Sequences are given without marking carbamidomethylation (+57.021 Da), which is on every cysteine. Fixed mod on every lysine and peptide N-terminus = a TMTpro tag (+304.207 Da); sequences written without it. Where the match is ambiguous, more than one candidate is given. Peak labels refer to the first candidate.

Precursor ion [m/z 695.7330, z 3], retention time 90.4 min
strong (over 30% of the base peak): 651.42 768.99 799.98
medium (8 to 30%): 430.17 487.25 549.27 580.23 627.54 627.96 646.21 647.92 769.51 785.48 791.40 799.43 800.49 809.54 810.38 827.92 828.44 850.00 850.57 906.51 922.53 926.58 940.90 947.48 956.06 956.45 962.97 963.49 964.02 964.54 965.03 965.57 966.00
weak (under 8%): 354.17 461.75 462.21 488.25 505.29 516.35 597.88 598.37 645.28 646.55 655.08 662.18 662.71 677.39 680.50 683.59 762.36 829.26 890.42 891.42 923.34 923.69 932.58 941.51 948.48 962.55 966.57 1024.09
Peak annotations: y4 (516.35); b2 (549.27); b7++ (580.23); y10++ (598.37); y5 (645.28); y11++ (647.92); y13++ (768.99); b11++ (785.48); b4 (791.40); b12++ (850.00); b5 (890.42); b13++ (906.51); y8 (926.58); b14++ (956.06)
Best match: EDLEVLRPIAEEIVR (0.99)
PTMs: only the fixed ones | Theoretical neutral mass: 2084.1802 Da | Error: -1.5 ppm | Explained intensity: 21% | Bond coverage: 9 of 14 | Taxon: Streptomyces formicae | Residues whose order the peaks leave open: E1-D2, L3-E4, L6-R7, P8-A10

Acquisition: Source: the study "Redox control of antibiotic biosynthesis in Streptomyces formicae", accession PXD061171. The specimen is from Streptomyces formicae. Recorded for this sample: material: whole-cell biomass; medium: SFM agar; time: 5 days growth. Digestion protease: trypsin. MS/MS on Orbitrap Eclipse, fragmentation by CID. Fragment tolerance: 0.5 m/z.